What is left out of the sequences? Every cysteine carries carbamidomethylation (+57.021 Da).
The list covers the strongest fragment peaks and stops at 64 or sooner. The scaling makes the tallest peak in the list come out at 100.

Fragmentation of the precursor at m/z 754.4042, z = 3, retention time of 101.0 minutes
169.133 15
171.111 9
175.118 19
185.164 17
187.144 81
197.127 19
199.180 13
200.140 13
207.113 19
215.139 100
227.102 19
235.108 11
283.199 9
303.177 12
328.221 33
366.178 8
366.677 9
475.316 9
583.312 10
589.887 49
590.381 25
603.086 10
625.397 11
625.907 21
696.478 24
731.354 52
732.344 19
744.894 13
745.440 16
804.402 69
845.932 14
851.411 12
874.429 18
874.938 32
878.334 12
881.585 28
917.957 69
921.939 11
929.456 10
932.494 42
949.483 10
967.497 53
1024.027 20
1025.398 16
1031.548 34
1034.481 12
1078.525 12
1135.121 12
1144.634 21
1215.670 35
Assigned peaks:
175.118 y1
303.177 y3
804.402 y7
932.494 y8
1031.548 y9
1144.634 y10
1215.670 y11
744.894 y13(2+)
845.932 y15(2+)
874.429 y16(2+)
917.957 y17(2+)
967.497 y18(2+)
1024.027 y19(2+)
215.139 b2
328.221 b3
197.127 b2-H2O
187.144 a2
874.938 y16(2+) 13C
Interpretation: TLLVSGSDCIALVKPQFEAGR [99%]
PTMs: only the fixed ones
Formula: C99H165N27O31S
Calculated mass: 2260.1886 Da
Explained intensity: 57%
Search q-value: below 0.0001
From protein: Methyltransferase with RNA binding domain (BATR1942_10440, A0ABM5LYP9)
Position in protein: 170-190
Species: Bacillus atrophaeus

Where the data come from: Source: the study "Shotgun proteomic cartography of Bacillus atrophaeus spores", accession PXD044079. Taxonomy: Bacillus atrophaeus ATCC 9372. Experimental condition: strain: ATCC 9372; material: spores; extract: SDS-PAGE single band, trypsin digest. The digesting enzyme was trypsin. The mass spectrometer was Q Exactive HF.